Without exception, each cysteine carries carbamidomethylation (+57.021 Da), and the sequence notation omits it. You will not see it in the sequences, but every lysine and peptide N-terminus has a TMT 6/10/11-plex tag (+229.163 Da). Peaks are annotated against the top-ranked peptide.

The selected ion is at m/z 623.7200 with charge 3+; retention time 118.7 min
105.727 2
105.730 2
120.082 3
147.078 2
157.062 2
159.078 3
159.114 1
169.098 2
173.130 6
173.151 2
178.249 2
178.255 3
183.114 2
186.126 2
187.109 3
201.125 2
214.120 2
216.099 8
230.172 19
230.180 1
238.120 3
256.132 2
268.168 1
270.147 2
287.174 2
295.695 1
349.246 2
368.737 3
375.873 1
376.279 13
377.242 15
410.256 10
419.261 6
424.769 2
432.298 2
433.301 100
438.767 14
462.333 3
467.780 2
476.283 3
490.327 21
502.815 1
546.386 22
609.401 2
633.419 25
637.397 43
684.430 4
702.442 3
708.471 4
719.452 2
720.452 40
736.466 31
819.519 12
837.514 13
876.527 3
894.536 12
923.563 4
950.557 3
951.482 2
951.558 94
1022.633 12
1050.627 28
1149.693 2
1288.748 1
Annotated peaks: 433.301: y2, 951.558: b7, 637.397: b3, 720.452: y5, 736.466: b4, 1050.627: b8, 633.419: y4, 546.386: y3, 490.327: b2, 230.172: tag ion, 377.242: b1, 837.514: b5, 376.279: y1, 819.519: y6, 1022.633: a8, 894.536: b6, 216.099: int. TGG, 173.130: int. VT-CO, 923.563: a7, 708.471: a4, 187.109: int. VS, 159.078: int. TG, 120.082: F immonium, 462.333: a2, 702.442: y5-H2O, 876.527: b6-H2O, 349.246: a1, 1149.693: b9, 183.114: int. VT-H2O, 201.125: int. VT, 609.401: a3, 169.098: int. VS-H2O, 214.120: int. GGV, 159.114: int. VS-CO
Ranking:
1) FIFVTGGVVSSLGK: 99%
Mods: only the fixed ones
Theoretical neutral mass: 1868.1177 Da
Intensity explained: 86%
Backbone bonds with an ion: 13 of 13
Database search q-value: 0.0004
Protein's organism: Desulfitobacterium hafniense
Observed mass: 1868.138 Da
Order not fixed by the main ion series: none

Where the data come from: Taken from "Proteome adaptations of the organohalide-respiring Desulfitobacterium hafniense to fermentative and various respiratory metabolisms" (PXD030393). The sample derives from Desulfitobacterium hafniense DCB-2. Recorded for this sample: strain: DCB-2; material: cells; extract: OFF-Gel peptide fraction; fraction: 12. Protease: trypsin. Acquisition: HCD on Orbitrap Fusion Lumos.